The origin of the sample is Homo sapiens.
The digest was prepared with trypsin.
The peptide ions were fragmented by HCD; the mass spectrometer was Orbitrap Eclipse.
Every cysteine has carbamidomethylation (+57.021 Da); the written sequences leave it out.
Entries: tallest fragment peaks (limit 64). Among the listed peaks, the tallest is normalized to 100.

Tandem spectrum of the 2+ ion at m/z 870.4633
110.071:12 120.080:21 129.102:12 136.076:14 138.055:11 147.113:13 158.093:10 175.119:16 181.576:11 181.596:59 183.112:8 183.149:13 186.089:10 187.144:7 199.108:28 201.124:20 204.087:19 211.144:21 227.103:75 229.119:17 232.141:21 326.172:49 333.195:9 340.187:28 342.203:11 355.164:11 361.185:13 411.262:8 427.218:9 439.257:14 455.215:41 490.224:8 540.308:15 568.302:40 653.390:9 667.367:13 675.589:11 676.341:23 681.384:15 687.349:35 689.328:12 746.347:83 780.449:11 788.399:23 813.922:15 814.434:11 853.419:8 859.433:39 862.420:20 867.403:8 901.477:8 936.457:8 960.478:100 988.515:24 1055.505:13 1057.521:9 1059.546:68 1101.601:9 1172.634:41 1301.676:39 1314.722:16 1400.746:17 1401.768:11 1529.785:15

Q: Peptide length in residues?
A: Length: 16 residues.

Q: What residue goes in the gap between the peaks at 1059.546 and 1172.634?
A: The gap comes to 113.088. The residue that fits is leucine or isoleucine (L/I), residue mass 113.084.

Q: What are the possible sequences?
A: IPEVELVTLGAQEEGR - 0.99

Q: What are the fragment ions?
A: y1-17 at 158.093 | y1 at 175.119 | int(VT-18) at 183.112 | a2 at 183.149 | int(PE-28) at 199.108 | int(VT) at 201.124 | b2 at 211.144 | int(PE) at 227.103 | int(EV) at 229.119 | y2 at 232.141 | int(PEV) at 326.172 | b3 at 340.187 | int(VEL) at 342.203 | y3 at 361.185 | a4 at 411.262 | b4 at 439.257 | int(PEVE) at 455.215 | y4 at 490.224 | a5 at 540.308 | b5 at 568.302 | a6 at 653.390 | int(PEVELV) at 667.367 | b6 at 681.384 | y6 at 689.328 | y7 at 746.347 | b7 at 780.449 | y15^2 at 813.922 | y8 at 859.433 | y9 at 960.478 | y10 at 1059.546 | y11 at 1172.634 | y12 at 1301.676 | y13 at 1400.746 | y14 at 1529.785

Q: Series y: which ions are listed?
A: y1, y2, y3, y4, y6, y7, y8, y9, y10, y11, y12, y13, y14 and y15.

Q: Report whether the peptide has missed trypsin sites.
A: There are none.

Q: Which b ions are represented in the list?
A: b2, b3, b4, b5, b6 and b7.

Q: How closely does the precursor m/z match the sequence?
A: The error is +1.1 ppm relative to the theoretical m/z of 870.4623.